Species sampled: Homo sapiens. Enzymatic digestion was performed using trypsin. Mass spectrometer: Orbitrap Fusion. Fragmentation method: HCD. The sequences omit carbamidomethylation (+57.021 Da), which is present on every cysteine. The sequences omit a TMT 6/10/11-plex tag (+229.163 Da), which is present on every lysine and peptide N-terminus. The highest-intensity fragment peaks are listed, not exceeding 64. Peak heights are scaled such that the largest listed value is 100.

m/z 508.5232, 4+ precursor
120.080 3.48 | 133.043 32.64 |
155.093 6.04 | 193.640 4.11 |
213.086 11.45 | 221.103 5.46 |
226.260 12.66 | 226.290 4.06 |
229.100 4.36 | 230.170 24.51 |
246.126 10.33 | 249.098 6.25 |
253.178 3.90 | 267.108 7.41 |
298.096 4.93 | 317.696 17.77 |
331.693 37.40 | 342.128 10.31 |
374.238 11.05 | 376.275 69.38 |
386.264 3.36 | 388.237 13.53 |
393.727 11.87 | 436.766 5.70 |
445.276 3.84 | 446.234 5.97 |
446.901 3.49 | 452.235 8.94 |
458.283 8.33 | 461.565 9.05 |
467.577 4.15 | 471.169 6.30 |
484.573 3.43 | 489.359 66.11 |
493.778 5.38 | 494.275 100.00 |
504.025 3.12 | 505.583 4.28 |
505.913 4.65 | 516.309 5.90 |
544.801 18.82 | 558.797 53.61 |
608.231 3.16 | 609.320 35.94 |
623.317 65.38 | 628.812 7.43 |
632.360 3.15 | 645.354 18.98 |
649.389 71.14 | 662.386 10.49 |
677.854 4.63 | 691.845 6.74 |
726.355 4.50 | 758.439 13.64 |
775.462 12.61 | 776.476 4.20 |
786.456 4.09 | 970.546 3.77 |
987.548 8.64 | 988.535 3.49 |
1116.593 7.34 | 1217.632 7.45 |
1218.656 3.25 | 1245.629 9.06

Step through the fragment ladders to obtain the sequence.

Charge 4+ and m/z 508.5232 put the neutral mass of the precursor at 2030.064 Da.

Take water plus a proton (19.018) as the start and read the y series from the C-terminus:
y1 376.275: +357.257 = K(+229.16)
y2 489.359: +113.084 = L/I
y3 649.389: +160.030 = C(+57.02)
y4 786.456: +137.067 = H
Remainder from the last y ion to MH+: 1244.61 = residues left unassigned

b ions read from the N-terminal end; the starting point is a proton (1.007):
b1 386.264: +385.257 = R with the terminal +229.16
b3 662.386: +276.122 = possibly E + F (order not shown)
b4 775.462: +113.076 = L/I
b6 987.548: +212.086 = possibly D + P (order not shown)
b7 1116.593: +129.045 = E
b8 1245.629: +129.036 = E

These steps get as far as R{276.122}L{212.086}EEHCLK, leaving the gaps open. Each L may be isoleucine.

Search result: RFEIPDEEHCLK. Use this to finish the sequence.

276.122 = FE (calculated 276.111)
212.086 = PD (calculated 212.080)
Calculated mass 2030.066 Da; observed 2030.064 Da.

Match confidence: confident, 99%
Assignments: 120.08 (F immonium), 133.04 (C(cam) immonium), 193.64 (b1²⁺), 213.09 (int PD), 230.17 (intact tag), 249.10 (int EH-H2O), 267.11 (int EH), 298.10 (int HC), 331.69 (b3²⁺), 342.13 (int PDE), 376.28 (y1), 386.26 (b1), 388.24 (b4²⁺), 393.73 (y4²⁺), 436.77 (b5²⁺), 461.57 (b9³⁺), 471.17 (int PDEE), 489.36 (y2), 494.28 (b6²⁺), 504.03 (precursor-H2O⁴⁺), 516.31 (b2-NH3), 558.80 (b7²⁺), 608.23 (int PDEEH), 623.32 (b8²⁺), 628.81 (y8²⁺), 632.36 (y3-NH3), 645.35 (b3-NH3), 649.39 (y3), 662.39 (b3), 691.85 (b9²⁺), 758.44 (b4-NH3), 775.46 (b4), 786.46 (y4), 987.55 (b6), 1116.59 (b7), 1217.63 (a8), 1245.63 (b8)